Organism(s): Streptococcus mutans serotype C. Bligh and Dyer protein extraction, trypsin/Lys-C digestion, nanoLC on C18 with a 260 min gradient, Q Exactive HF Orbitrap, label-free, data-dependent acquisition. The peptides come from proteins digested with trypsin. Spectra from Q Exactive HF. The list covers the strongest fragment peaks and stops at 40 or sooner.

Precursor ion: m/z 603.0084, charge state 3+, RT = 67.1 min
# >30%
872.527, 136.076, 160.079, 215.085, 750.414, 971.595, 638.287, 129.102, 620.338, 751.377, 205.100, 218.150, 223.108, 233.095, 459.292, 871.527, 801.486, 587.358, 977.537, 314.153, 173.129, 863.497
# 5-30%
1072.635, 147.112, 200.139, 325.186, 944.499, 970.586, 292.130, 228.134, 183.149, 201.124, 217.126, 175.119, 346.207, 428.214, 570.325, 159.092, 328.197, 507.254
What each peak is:
mz,ion
129.102,y1-H2O
136.076,imm. Y
147.112,y1
200.139,y2-H2O
201.124,y2-NH3
218.150,y2
223.108,a2
233.095,b2-H2O
325.186,int(PLN)
328.197,y3-H2O
346.207,y3
459.292,y4
507.254,b4
570.325,y5-NH3
620.338,b5
750.414,y6
863.497,y7
977.537,y8
Possible sequences:
  SYKQLPLNLYQIQAK 0.99
Modified residues: none
Molecular formula: C84H135N21O23
Theoretical neutral mass: 1806.0040 Da
Matched intensity: 43%
Observed mass: 1806.003 Da
Order not fixed by the main ion series: S1-Q4, P6-L7, Y10-Q11